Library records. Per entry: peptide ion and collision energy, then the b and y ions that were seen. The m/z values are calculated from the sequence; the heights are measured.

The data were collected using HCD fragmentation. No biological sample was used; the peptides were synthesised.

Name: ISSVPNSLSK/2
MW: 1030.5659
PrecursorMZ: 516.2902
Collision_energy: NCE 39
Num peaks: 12
147.113 6 y1
201.123 23 b2
234.145 19 y2
288.155 5 b3
323.182 9 y6 2+
347.229 10 y3
434.261 22 y4
548.304 10 y5
645.357 100 y6
744.425 5 y7
831.457 7 y8
918.489 10 y9

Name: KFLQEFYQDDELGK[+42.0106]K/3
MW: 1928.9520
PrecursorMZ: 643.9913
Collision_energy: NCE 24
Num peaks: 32
147.113 21 y1
276.171 2 b2
317.218 9 y2
323.682 2 b5 2+
366.200 2 y6 2+
374.240 52 y3
389.255 10 b3
397.216 3 b6 2+
423.714 4 y7 2+
478.747 25 b7 2+
487.324 41 y4
487.743 16 y8 2+
517.313 9 b4
542.777 4 b8 2+
569.275 12 y9 2+
600.290 7 b9 2+
616.366 22 y5
642.809 3 y10 2+
646.356 40 b5
657.804 8 b10 2+
722.325 9 b11 2+
731.393 40 y6
771.360 7 y12 2+
793.424 93 b6
846.420 100 y7
892.430 2 b14 2+
956.488 58 b7
974.479 38 y8
1084.546 12 b8
1137.542 10 y9
1199.573 4 b9
1443.643 8 b11

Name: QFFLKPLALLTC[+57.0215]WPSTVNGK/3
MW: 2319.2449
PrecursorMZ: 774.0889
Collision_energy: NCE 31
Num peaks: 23
147.113 7 y1
204.134 6 y2
276.134 9 b2
318.177 17 y3
351.693 10 y7 2+
417.246 6 y4
423.203 7 b3
444.732 2 y8 2+
473.281 1 b8 2+
518.293 12 y5
524.748 1 y9 2+
529.823 3 b9 2+
536.287 4 b4
575.271 1 y10 2+
586.366 1 b10 2+
605.325 10 y6
702.378 100 y7
888.457 31 y8
945.556 5 b8
1048.488 16 y9
1058.640 7 b9
1149.536 14 y10
1262.620 2 y11

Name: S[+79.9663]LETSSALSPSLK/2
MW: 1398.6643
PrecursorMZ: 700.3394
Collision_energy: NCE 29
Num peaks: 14
147.113 14 y1
260.197 7 y2
281.090 19 b2
347.229 5 y3
410.132 20 b3
444.282 49 y4
511.180 4 b4
531.314 47 y5
644.398 31 y6
715.435 24 y7
802.467 46 y8
889.499 55 y9
990.547 100 y10
1119.589 21 y11

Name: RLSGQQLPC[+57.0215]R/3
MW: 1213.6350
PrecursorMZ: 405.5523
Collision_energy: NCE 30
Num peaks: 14
175.119 15 y1
216.605 13 y3 2+
270.192 7 b2
271.656 9 b5 2+
335.150 7 y2
335.685 2 b6 2+
357.224 8 b3
414.246 18 b4
432.202 100 y3
542.305 28 b5
545.286 15 y4
670.363 39 b6
673.345 7 y5
783.447 2 b7